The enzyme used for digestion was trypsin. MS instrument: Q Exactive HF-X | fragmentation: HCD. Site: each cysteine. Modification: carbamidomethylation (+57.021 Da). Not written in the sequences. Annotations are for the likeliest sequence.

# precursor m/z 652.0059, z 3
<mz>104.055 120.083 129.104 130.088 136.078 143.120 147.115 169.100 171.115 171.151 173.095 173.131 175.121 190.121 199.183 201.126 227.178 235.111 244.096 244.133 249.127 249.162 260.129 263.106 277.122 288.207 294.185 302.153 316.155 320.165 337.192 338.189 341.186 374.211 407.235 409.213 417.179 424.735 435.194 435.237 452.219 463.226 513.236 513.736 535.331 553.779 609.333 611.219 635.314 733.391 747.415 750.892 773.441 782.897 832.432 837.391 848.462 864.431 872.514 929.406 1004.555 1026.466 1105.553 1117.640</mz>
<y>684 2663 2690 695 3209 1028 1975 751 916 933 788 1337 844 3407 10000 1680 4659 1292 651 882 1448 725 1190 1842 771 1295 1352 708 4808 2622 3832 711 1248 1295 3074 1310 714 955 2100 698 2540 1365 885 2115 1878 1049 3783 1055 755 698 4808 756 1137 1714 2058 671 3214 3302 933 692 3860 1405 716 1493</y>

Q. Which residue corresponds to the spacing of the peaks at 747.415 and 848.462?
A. Subtraction gives 101.047, which matches the residue mass of threonine (T) (101.048).

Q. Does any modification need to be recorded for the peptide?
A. Yes, the peptide bears oxidation on M5.

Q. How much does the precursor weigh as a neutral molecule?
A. M = (m/z − 1.00728) × 3 = 1952.996 Da.

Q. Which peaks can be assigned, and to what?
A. 147.115 = y1, 407.235 = y3, 535.331 = y4, 747.415 = y6, 374.211 = y6++, 848.462 = y7, 424.735 = y7++, 1004.555 = y9, 1117.640 = y10, 782.897 = y14++, 864.431 = y15++, 227.178 = b2, 837.391 = b7, 129.104 = y1-H2O, 130.088 = y1-NH3, 832.432 = y15-CH4SO++, 199.183 = a2, 143.120 = internal LG-CO, 171.115 = internal LG, 173.131 = internal VT-CO, 201.126 = internal VT, 244.096 = internal NE, 244.133 = internal DK, 341.186 = internal PDK, 104.055 = immonium M, 136.078 = immonium Y

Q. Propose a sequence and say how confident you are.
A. ILYGM(ox)NELGVTPDKPYK
Certainty: 90%

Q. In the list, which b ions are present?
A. b2 and b7.

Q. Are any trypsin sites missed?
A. Missed cleavages: none.

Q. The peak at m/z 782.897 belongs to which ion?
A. m/z 782.897 is assigned as y14++, that is, the last 14 residues (GMNELGVTPDKPYK), charge 2+.

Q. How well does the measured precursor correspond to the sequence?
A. The m/z calculates to 652.0045, so the error is +2.1 ppm.